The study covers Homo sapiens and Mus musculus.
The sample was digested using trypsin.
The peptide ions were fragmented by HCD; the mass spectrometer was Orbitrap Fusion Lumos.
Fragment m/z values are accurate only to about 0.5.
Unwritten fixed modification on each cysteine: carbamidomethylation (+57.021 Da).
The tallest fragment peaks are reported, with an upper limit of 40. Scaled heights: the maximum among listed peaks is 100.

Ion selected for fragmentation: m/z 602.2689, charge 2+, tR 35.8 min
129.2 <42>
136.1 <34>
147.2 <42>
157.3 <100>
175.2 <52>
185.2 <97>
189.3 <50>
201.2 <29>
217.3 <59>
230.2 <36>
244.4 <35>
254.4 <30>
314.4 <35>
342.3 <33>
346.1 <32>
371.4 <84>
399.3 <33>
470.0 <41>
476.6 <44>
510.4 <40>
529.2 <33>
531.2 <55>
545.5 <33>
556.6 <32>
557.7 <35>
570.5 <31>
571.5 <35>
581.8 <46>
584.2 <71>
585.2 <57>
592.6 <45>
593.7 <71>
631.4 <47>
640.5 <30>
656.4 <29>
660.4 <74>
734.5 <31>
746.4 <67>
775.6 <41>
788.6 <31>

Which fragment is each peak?
175.2 [y1 +R]; 371.4 [y3 +PV]; 531.2 [y4 +C]; 660.4 [y5 +E]; 775.6 [y6 +D]; 510.4 [y8 2+ +ED]; 185.2 [b2 +LA]; 314.4 [b3 +E]; 656.4 [b6-NH3]; 157.3 [a2]; 593.7 [parent-H2O 2+]

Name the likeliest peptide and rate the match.
LAEDDECPVR
Confidence: 99%

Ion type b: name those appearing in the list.
b2 and b3.

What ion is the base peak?
Ion: a2. m/z: 157.3. Corresponds to the first 2 residues (LA), charge 1+, minus CO.

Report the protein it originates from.
Coiled-coil domain-containing protein 117 (Ccdc117, Q6PB51, Mus musculus), residues 73 to 82.